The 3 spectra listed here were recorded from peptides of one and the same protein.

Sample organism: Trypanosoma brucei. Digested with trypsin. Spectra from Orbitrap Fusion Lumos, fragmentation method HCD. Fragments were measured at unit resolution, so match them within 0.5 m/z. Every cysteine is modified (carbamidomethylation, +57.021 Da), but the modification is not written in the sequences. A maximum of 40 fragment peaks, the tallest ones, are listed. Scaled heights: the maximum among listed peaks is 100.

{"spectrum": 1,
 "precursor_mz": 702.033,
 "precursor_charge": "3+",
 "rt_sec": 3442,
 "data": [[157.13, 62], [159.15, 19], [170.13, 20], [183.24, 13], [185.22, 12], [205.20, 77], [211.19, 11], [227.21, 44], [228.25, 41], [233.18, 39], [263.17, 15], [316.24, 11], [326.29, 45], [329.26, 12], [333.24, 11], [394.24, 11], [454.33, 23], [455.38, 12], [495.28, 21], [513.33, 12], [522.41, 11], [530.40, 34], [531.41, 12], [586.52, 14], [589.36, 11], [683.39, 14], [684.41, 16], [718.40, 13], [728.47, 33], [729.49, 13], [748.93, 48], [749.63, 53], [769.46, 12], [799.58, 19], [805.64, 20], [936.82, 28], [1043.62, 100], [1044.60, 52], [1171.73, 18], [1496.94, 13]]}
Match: TMFDIPEVKPFAPTPQGTK
Posterior probability: 0.99
Matched peaks: 205.20: a_2, 233.18: b_2, 316.24: y_6++, 495.28: b_4, 513.33: y_5-NH3 or y_10-H2O++, 522.41: y_10++ or b_9-H2O++, 530.40: y_5, 586.52: y_11++, 728.47: y_7, 729.49: y_7 M+1, 748.93: y_14++, 799.58: y_8, 805.64: y_15++, 936.82: y_17++, 1043.62: y_10, 1044.60: y_10 M+1, 1171.73: y_11, 1496.94: y_14

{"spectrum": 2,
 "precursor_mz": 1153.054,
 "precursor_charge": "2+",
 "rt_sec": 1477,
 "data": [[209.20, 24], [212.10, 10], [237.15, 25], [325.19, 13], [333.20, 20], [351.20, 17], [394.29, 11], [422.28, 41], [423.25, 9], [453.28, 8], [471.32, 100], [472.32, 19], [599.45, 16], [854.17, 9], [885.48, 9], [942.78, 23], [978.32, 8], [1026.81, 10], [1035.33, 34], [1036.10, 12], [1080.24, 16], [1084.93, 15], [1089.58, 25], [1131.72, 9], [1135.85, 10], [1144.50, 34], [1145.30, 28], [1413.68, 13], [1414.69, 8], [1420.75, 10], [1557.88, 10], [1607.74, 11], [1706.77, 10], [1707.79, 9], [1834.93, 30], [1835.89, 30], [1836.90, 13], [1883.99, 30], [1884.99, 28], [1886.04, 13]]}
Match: HVNAPGATHCESCGEVKPNLK
Posterior probability: 0.90
Matched peaks: 209.20: a_2, 237.15: b_2, 333.20: b_3-H2O, 351.20: b_3, 394.29: a_4, 422.28: b_4, 423.25: b_4 M+1, 453.28: y_4-H2O, 471.32: y_4, 472.32: y_4 M+1, 599.45: y_5, 854.17: b_16++, 885.48: b_9, 942.78: y_17++, 978.32: y_18++, 1035.33: y_19++, 1080.24: b_20++, 1084.93: y_20++, 1131.72: y_10, 1144.50: parent-H2O++, 1420.75: y_12, 1557.88: y_13, 1607.74: b_15, 1706.77: b_16, 1707.79: b_16 M+1, 1834.93: b_17, 1835.89: b_17 M+1, 1883.99: y_17, 1884.99: y_17 M+1

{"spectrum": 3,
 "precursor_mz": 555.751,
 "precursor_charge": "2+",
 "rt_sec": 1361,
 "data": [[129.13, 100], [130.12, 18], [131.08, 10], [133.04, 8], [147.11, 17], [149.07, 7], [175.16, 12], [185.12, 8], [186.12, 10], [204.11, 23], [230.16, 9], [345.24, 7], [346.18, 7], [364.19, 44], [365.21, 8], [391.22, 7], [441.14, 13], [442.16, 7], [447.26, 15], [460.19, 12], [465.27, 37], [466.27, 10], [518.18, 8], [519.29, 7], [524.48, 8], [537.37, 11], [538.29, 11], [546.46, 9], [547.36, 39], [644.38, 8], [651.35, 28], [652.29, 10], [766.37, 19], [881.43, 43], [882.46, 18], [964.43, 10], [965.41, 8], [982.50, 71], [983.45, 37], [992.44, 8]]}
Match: KTDDWTCGK
Posterior probability: 0.99
Matched peaks: 129.13: y_1-H2O, 147.11: y_1, 186.12: y_2-H2O, 204.11: y_2, 230.16: b_2, 345.24: b_3, 364.19: y_3, 365.21: y_3 M+1, 441.14: y_7++, 447.26: y_4-H2O, 460.19: b_4, 465.27: y_4, 466.27: y_4 M+1, 651.35: y_5, 652.29: y_5 M+1, 766.37: y_6, 881.43: y_7, 882.46: y_7 M+1, 964.43: b_8, 982.50: y_8, 983.45: y_8 M+1

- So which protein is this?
  RanBP2-type domain-containing protein (Tb10.70.1110, Q38B21).

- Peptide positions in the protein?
  HVNAPGATHCESCGEVKPNLK (82-102), TMFDIPEVKPFAPTPQGTK (225-243), KTDDWTCGK (502-510).

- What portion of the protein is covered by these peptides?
  Residue count: 49 covered of 546 total (9%).